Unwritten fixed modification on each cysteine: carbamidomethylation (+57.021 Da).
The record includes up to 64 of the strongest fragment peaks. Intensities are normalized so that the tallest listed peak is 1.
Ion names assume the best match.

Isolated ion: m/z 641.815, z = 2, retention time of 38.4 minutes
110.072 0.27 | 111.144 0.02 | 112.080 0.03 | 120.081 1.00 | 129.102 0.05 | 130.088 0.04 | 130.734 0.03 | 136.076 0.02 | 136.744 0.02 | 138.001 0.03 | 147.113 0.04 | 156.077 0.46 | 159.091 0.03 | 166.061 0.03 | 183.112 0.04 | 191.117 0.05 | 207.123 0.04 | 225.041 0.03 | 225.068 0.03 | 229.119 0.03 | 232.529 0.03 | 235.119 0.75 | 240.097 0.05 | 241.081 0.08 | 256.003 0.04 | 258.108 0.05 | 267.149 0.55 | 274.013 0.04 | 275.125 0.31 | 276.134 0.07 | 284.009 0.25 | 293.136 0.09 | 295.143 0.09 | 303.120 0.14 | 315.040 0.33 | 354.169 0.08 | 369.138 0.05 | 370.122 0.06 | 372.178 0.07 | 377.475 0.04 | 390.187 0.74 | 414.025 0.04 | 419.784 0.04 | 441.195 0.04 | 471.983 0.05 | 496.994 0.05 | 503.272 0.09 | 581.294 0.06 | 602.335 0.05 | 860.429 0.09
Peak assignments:
y1 +H 156.077
y2 +H 293.136
y3 +P 390.187
y4 +I 503.272
y5 +V 602.335
y7 +EE 860.429
b2 +FF 295.143
y2-H2O 275.125
y3-H2O 372.178
a2 267.149
int PH-CO 207.123
int EV 229.119
int PH 235.119
int QE-H2O 240.097
int QE 258.108
int FQ 276.134
immonium H 110.072
immonium F 120.081
Potential peptides:
#1 FFQEEVIPHH	very strong
Modified residues: none
Backbone bonds with an ion: 7 of 9
Species: Homo sapiens
Stretches of unproven order: none

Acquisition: Sample organism: Homo sapiens. Frag. method: HCD.